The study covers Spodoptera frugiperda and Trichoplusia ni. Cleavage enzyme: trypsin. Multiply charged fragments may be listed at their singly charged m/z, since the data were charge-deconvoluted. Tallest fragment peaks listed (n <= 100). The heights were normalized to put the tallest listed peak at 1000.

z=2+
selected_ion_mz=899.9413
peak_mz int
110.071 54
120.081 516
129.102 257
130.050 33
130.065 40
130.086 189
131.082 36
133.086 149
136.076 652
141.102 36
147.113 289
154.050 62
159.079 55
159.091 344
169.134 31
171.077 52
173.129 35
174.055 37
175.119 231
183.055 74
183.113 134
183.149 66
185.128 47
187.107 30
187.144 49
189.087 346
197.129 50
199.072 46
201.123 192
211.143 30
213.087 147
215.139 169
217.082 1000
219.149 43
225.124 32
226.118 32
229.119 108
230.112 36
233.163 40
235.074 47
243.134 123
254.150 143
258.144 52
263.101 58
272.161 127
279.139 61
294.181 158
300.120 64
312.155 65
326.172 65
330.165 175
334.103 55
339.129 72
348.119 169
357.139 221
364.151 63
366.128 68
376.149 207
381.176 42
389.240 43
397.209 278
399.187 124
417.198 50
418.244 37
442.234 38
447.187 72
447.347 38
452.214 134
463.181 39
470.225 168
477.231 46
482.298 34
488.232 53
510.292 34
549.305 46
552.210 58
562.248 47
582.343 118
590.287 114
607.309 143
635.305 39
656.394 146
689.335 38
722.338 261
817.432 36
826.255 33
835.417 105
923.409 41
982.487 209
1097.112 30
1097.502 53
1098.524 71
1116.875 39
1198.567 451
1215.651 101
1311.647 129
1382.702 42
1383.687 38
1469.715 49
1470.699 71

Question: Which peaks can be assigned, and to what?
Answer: y1 +K at 147.113 | y3 +LE at 389.240 | y4 +W[+31.9898] at 607.309 | y5 +D at 722.338 | y6 +L at 835.417 | y7 +F at 982.487 | y9 +TD at 1198.567 | y10 +L at 1311.647 | y12 +SA at 1469.715 | b2 +SE at 217.082 | b3 +I at 330.165 | b4 +S at 417.198 | b5 +A at 488.232 | y1-H2O at 129.102 | y1-NH3 at 130.086 | y2-H2O at 258.144 | y4-NH3 at 590.287 | b2-H2O at 199.072 | b3-H2O at 312.155 | b4-H2O at 399.187 | b5-H2O at 470.225 | a2 at 189.087 | internal-IS-CO at 173.129 | internal-IS-H2O at 183.113 | internal-AL at 185.128 | internal-LT-CO at 187.144 | internal-LT-H2O at 197.129 | internal-IS at 201.123 | internal-LT at 215.139 | internal-EI-H2O at 225.124 | internal-LD at 229.119 | internal-EI at 243.134 | internal-ISA-H2O at 254.150 | internal-DF at 263.101 | internal-ISA at 272.161 | internal-DW[+31.9898] at 334.103 | internal-TDF at 364.151 | internal-LDW[+31.9898] at 447.187 | internal-LTDF at 477.231 | F immonium at 120.081 | W immonium at 159.091

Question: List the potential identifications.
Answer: SEISALTDFLDW[+31.9898]LEK - fairly confident, 90%